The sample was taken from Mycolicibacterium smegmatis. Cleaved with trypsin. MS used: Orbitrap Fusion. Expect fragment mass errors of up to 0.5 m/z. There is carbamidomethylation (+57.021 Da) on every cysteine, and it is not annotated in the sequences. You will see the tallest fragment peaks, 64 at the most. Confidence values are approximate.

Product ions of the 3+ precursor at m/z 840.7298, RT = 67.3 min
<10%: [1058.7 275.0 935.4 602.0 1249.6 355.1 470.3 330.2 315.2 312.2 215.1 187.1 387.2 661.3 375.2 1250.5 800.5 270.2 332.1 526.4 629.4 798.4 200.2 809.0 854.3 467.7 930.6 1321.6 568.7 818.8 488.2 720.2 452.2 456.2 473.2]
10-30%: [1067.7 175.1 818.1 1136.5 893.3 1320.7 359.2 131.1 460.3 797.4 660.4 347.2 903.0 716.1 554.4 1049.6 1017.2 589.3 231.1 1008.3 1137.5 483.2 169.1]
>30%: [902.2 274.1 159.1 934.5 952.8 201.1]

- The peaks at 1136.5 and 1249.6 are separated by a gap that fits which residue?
  The observed gap, 113.1, agrees with the residue mass of leucine or isoleucine (L/I), 113.1.

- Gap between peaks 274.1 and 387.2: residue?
  Subtraction gives 113.1, which matches the residue mass of leucine or isoleucine (L/I) (113.1).

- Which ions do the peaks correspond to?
  175.1 = y1 +R, 347.2 = y3 +GD, 460.3 = y4 +I, 231.1 = y4^2+, 589.3 = y5 +E, 660.4 = y6 +A, 797.4 = y7 +H, 934.5 = y8 +H, 467.7 = y8^2+, 1049.6 = y9 +D, 1136.5 = y10 +S, 568.7 = y10^2+, 1249.6 = y11 +L, 1320.7 = y12 +A, 818.1 = y14^2+ +WQ, 902.2 = y16^2+ +PA, 602.0 = y16^3+, 952.8 = y17^2+ +T, 1017.2 = y18^2+ +E, 1067.7 = y19^2+ +T, 274.1 = b3 +SAD, 387.2 = b4 +I, 488.2 = b5 +T, 330.2 = y3-NH3, 809.0 = y14-H2O^2+, 1058.7 = y19-H2O^2+, 470.3 = b5-H2O, 131.1 = a2, 359.2 = a4, 661.3 = y6 isotope, 798.4 = y7 isotope, 935.4 = y8 isotope, 1137.5 = y10 isotope, 1250.5 = y11 isotope, 1321.6 = y12 isotope

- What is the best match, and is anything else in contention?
  SADITETPAWQALSDHHAEIGDR
Reliability: 99%
Other possibilities: n/a

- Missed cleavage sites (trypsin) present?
  None present.

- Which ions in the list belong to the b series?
  b3, b4 and b5.

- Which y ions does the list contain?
  y1, y3, y4, y5, y6, y7, y8, y9, y10, y11, y12, y14, y16, y17, y18 and y19.

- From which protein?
  Glucose-6-phosphate isomerase (pgi, A0R3N9), residues 2 to 24.